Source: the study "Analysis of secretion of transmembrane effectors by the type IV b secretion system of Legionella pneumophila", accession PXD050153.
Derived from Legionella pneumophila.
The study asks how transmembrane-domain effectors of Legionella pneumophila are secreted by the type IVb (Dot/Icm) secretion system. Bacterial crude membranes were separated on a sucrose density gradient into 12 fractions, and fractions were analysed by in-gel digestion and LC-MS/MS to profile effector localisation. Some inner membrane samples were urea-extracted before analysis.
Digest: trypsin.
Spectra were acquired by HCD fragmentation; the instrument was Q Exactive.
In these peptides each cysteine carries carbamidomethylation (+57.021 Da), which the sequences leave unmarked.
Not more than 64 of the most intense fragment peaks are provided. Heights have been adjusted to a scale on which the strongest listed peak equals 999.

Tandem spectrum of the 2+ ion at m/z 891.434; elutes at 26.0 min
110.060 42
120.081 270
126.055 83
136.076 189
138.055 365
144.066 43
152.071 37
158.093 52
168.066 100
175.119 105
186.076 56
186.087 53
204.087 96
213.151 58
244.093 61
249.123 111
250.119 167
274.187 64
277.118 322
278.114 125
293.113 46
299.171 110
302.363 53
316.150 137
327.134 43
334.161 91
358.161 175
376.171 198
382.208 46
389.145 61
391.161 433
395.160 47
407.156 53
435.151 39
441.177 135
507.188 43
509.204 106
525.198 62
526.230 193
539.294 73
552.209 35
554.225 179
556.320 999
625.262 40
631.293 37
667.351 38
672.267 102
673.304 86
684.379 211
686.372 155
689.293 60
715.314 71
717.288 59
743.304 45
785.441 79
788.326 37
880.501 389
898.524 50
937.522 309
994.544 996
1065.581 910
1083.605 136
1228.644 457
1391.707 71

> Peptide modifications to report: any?
Modifications to report: none.

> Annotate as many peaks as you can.
y1 at 175.119, y2 at 274.187, y5 at 556.320, y6 at 684.379, y8 at 880.501, y9 at 937.522, y10 at 994.544, y11 at 1065.581, y12 at 1228.644, y13 at 1391.707, b2 at 277.118, b3 at 391.161, b4 at 554.225, b5 at 717.288, b6 at 788.326, y1-17 at 158.093, y5-17 at 539.294, y6-17 at 667.351, a2 at 249.123, a4 at 526.230, a5 at 689.293, int GQ at 186.087, int EN at 244.093, int NY-28 at 250.119, int NY at 278.114, int YY at 327.134, int GPVQ at 382.208, int ENY-18 at 389.145, int ENY at 407.156, int NYY at 441.177, imm. F at 120.081, imm. Y at 136.076

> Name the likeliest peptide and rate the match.
FENYYAGGPVQPGQVR
Conf.: confident, 99%

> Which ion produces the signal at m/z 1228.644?
mz=1228.644; ion=y12; description=the last 12 residues (YAGGPVQPGQVR), charge 1+

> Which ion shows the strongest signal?
Assignment for m/z 556.320: y5, i.e. the last 5 residues (PGQVR), charge 1+.

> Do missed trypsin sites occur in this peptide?
None.